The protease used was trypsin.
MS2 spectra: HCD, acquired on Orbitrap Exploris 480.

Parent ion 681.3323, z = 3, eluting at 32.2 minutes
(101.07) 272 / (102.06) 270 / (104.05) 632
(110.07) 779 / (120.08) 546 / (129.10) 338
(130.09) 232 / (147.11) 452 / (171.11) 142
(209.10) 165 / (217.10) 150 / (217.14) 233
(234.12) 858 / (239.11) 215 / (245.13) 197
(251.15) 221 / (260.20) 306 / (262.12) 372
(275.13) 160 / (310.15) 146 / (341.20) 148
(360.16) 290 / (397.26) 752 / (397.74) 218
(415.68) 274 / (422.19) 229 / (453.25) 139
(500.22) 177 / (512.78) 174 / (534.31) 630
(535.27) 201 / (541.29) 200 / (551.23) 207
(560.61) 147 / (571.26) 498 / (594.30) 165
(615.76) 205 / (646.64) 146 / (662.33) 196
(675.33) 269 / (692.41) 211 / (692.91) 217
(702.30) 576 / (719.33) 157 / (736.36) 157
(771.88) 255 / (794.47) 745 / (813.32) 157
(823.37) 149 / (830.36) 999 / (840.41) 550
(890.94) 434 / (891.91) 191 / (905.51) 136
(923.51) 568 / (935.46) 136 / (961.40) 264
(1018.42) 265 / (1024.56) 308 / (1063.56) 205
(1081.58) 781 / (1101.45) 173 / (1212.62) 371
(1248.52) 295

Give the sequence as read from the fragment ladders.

Precursor at m/z 681.3323 and 3+, hence neutral mass 2040.975 Da.

y series, reading in from the C-terminus, initial value water plus a proton (19.018):
y1 147.11: +128.09 = K
y2 260.20: +113.09 = L/I
y3 397.26: +137.06 = H
y4 534.31: +137.05 = H
y6 794.47: +260.16 = a gap that may be F + L/I (this step gives no order)
y7 923.51: +129.04 = E
y8 1024.56: +101.05 = T
y9 1081.58: +57.02 = G
y10 1212.62: +131.04 = M
MH+ exceeds the last y ion by 829.36, corresponding to a stretch that the mass alone does not identify

b series, reading in from the N-terminus, initial value a proton (1.007):
b2 262.12: +261.11 = a gap that may be F + N (this step gives no order)
b4 500.22: +238.10 = a gap that may be H + T (this step gives no order)
b5 571.26: +71.04 = A
b6 702.30: +131.04 = M
b7 830.36: +128.06 = Q
b8 961.40: +131.04 = M
b9 1018.42: +57.02 = G
b11 1248.52: +230.10 = a gap that may be E + T, or M + V (this step gives no order)

These singly charged ions give only part of the sequence: <gap 261.11><gap 238.10>AMQMGTE<gap 260.16>HHLK. Read L as L or I.

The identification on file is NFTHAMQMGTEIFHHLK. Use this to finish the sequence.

261.11: NF, 261.111 by calculation
238.10: TH, 238.107 by calculation
260.16: IF, 260.152 by calculation
Whole peptide: calculated 2040.966 Da, measured 2040.975.

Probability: 99%
Ion assignments: imm(Q) = 101.07, imm(E) = 102.06, imm(M) = 104.05, imm(H) = 110.07, imm(F) = 120.08, y1-18 = 129.10, y1-17 = 130.09, y1 = 147.11, int HA = 209.10, a2 = 234.12, int TH = 239.11, int HL = 251.15, y2 = 260.20, b2 = 262.12, int HH = 275.13, int THA = 310.15, y5^2 = 341.20, y3 = 397.26, y6^2 = 397.74, b7^2 = 415.68, int FHH = 422.19, y7-18^2 = 453.25, b4 = 500.22, y8^2 = 512.78, y4 = 534.31, int IFHH = 535.27, y9^2 = 541.29, b10-18^2 = 551.23, y14^3 = 560.61, b5 = 571.26, y15^3 = 594.30, b11-18^2 = 615.76, y11-17^2 = 662.33, p-18^3 = 675.33, b6 = 702.30, y12^2 = 736.36, y13^2 = 771.88, y6 = 794.47, b14^2 = 823.37, b7 = 830.36, y14^2 = 840.41, y15^2 = 890.94, y7 = 923.51, b8 = 961.40, b9 = 1018.42, y8 = 1024.56, y9-18 = 1063.56, y9 = 1081.58, b10-18 = 1101.45, y10 = 1212.62, b11 = 1248.52